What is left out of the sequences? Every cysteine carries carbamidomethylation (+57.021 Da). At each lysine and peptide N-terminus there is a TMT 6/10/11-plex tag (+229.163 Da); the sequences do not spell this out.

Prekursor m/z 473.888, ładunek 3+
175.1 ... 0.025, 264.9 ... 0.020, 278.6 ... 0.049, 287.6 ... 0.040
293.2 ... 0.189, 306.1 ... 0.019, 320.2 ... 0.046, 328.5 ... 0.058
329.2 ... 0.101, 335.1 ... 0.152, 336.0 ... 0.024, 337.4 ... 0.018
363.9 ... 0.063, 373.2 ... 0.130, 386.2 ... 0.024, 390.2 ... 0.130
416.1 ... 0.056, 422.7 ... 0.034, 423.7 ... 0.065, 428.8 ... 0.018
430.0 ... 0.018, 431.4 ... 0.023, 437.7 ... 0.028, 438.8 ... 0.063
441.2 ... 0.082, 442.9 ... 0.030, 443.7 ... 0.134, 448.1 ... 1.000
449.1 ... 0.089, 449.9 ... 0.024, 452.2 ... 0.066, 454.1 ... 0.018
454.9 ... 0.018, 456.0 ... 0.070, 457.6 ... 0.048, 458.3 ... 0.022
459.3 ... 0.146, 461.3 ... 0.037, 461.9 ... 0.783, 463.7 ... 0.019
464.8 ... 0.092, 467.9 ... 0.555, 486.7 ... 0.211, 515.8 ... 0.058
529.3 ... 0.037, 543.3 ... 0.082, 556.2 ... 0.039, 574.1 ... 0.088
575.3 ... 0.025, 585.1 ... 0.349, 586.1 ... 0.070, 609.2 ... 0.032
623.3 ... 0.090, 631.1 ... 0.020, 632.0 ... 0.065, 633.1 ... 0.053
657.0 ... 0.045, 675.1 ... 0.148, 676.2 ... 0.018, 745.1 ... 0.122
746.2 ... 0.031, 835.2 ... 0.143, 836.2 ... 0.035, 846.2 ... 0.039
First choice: CPSTCHLCR
Estimated confidence: 99%
Modifications: only the fixed ones; Formula: C53[13C]4H95N18[15N]O17S3; Calculated mass: 1418.6420 Da; Cleavages seen: 7 of 8; Neutral mass: 1418.642 Da; Residues whose order the peaks leave open: P2-S3
Labelled peaks: {"y3": 448.1, "precursor-18^3+": 467.9, "y4": 585.1, "b6^2+": 486.7, "y4^2+": 293.2, "y2": 335.1, "b4": 675.1, "b5": 835.2, "b1": 390.2, "y5^2+": 373.2, "y5": 745.1, "b4-18^2+": 329.2, "b8^2+": 623.3, "y3 13C": 449.1, "b3": 574.1, "b7^2+": 543.3, "y4 13C": 586.1, "y6^2+": 423.7, "y8^2+": 515.8, "b3-18": 556.2, "y6": 846.2, "b5 13C": 836.2, "y5 13C": 746.2, "b3 13C": 575.3, "b4 13C": 676.2}

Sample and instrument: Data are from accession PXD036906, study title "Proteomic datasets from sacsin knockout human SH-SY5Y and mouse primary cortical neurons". Sample species: Mus musculus. enzyme=trypsin. Spectra were acquired by CID fragmentation. Fragment masses are of low resolution, good to about 0.5 m/z.